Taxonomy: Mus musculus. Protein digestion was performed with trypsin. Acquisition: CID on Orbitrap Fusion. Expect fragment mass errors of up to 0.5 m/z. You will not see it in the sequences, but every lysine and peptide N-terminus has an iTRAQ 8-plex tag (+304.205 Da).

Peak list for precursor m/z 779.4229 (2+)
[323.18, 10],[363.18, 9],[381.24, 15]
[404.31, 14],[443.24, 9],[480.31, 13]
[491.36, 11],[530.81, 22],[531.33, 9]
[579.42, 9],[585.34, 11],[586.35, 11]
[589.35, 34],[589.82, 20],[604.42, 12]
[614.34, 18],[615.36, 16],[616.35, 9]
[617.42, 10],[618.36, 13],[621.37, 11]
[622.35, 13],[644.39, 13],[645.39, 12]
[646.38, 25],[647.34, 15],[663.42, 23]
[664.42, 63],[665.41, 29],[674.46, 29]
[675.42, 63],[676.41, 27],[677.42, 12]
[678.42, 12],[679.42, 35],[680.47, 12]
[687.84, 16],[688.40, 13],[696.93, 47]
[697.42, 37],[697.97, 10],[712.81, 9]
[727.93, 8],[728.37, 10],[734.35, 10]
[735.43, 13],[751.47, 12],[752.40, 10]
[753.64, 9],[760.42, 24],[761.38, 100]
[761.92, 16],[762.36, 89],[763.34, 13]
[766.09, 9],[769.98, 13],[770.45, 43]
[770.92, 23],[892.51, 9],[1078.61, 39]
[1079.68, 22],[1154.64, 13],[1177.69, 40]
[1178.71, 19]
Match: VTQGTTSVVQSF
Posterior probability: 0.75
Fragment ions:
* 363.18 = y3-H2O
* 381.24 = y3
* 404.31 = b1
* 480.31 = y4
* 579.42 = y5
* 770.45 = precursor-H2O 2+
* 892.51 = b6
* 1078.61 = b8
* 1079.68 = b8 iso1
* 1154.64 = y11
* 1177.69 = b9
* 1178.71 = b9 iso1